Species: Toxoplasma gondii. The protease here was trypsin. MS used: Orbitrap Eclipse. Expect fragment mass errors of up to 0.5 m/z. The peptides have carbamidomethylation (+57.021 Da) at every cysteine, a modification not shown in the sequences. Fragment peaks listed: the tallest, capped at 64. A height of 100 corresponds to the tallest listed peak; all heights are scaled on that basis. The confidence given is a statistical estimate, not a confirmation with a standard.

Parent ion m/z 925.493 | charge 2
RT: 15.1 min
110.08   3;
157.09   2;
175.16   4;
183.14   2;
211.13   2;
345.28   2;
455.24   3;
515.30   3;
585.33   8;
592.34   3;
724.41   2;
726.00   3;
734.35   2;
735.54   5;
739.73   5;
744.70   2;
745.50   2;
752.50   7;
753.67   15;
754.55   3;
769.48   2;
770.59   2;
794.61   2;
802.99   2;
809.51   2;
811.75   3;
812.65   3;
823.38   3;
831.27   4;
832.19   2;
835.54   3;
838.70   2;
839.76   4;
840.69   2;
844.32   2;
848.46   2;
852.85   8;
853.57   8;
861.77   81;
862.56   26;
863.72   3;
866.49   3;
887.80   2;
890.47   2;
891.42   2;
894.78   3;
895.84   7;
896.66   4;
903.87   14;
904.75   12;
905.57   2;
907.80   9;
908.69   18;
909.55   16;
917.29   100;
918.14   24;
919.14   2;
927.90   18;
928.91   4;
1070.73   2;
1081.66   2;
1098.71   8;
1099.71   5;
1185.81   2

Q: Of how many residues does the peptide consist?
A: 19 residues long.

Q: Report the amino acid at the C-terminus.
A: Lysine, K.

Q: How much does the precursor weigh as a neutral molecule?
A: 1848.971 Da, the result of (m/z minus 1.00728) times 2.

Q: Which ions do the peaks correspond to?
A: y3 (345.28); y8 (823.38); y9 (894.78); b9 (809.51); b16 2+ (753.67); b2-NH3 (211.13); a12 (1070.73); immonium H (110.08)

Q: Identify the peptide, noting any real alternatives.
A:
1. RAHGTAASGFAAPGPRPTK (firm)

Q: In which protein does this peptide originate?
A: Uncharacterized protein (TGME49_263320, A0A125YZ15), residues 273 to 291.

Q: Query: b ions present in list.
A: b9 and b16.

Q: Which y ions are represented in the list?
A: y3, y8 and y9.